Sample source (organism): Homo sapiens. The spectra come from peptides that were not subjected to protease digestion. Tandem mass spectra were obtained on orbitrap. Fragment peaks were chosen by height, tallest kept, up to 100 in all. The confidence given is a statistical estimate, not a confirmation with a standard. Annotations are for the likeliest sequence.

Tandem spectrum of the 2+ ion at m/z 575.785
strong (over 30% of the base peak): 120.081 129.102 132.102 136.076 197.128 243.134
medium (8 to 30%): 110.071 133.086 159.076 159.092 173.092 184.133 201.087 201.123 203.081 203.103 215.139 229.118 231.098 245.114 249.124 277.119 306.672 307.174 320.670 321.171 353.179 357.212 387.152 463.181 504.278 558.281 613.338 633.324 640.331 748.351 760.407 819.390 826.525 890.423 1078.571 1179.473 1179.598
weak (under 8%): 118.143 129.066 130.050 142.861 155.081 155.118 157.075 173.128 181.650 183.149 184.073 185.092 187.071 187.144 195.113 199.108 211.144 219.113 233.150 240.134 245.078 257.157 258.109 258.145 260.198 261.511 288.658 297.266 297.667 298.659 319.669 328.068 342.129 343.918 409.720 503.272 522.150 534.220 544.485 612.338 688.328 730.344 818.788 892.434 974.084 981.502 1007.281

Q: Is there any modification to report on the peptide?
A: Modifications to report: none.

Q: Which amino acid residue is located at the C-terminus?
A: Leucine or isoleucine (L/I)

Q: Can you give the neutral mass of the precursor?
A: Multiplying (m/z − 1.00728) by 2 gives a neutral mass of 1149.555 Da.

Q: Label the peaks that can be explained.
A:
132.10 y1 +I
258.15 b2 +KE
357.21 b3 +V
504.28 b4 +F
633.32 b5 +E
748.35 b6 +D
819.39 b7 +A
890.42 b8 +A
243.13 y2-H2O
240.13 b2-H2O
730.34 b6-H2O
258.11 int. DAA
387.15 int. EDAA
463.18 int. FEDA
120.08 imm. F

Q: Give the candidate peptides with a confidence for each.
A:
1. KEVFEDAAEI: 0.99

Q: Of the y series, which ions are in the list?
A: y1.

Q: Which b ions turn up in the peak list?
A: b2, b3, b4, b5, b6, b7 and b8.

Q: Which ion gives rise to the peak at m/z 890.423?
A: Assignment for m/z 890.423: b8, i.e. the first 8 residues (KEVFEDAA), charge 1+.

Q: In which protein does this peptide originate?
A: Nucleolin (NCL, P19338), residues 410 to 419.